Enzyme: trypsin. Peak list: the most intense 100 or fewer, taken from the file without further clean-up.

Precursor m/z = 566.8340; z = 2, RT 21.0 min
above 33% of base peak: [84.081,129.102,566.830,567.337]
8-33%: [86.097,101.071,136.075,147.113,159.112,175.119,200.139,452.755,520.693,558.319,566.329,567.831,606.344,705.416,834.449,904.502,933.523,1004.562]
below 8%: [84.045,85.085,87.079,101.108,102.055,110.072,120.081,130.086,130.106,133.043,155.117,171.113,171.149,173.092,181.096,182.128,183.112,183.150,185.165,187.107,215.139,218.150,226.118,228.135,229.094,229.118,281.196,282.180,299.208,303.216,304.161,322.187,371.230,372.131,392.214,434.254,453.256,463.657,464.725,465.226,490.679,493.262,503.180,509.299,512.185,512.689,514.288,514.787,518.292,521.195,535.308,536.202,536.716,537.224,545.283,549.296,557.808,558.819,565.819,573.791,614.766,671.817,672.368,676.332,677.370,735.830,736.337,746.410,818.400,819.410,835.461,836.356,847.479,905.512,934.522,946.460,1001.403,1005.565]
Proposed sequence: KAVEVITSSAK - very high
Modifications: none; Molecular formula: C49H89N13O17; Calculated monoisotopic mass: 1131.6499 Da; Share of listed intensity explained: 61%
What each peak is: imm E-H2O at 84.05, imm K-NH3 at 84.08, imm K-NH3 13C at 85.09, imm L/I at 86.10, a1 at 101.11, imm E at 102.06, y1-H2O at 129.10, y1-NH3 at 130.09, y1-H2O 13C at 130.11, y1 at 147.11, b2-H2O at 182.13, b2-NH3 at 183.11, b2 at 200.14, y2 at 218.15, b3-H2O at 281.20, b3-NH3 at 282.18, b3 at 299.21, b7(2+) at 371.23, y4 at 392.21, y5 at 493.26, precursor-NH3(2+) at 558.32, precursor-NH3(2+) 13C at 558.82, precursor(2+) at 566.83, precursor(2+) 13C at 567.34, y6 at 606.34, y7 at 705.42, y8 at 834.45, y9 at 933.52, y9 13C at 934.52, y10 at 1004.56, y10 13C at 1005.57